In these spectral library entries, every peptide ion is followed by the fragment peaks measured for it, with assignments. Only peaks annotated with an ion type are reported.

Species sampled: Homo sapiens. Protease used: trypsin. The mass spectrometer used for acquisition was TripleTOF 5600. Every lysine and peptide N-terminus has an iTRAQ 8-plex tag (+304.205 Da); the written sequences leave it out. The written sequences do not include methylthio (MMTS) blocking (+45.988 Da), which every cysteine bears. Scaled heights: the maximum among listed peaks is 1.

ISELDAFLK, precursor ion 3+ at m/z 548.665
390.297[0.10] [a1] 418.295[0.68] [b1] 451.317[1.00] [y1] 634.368[0.48] [b3] 711.479[0.17] [y3] 862.476[0.32] [b5]
897.521[0.07] [y5] 933.511[0.12] [b6] 1080.590[0.07] [b7]
Assignment confidence: 99%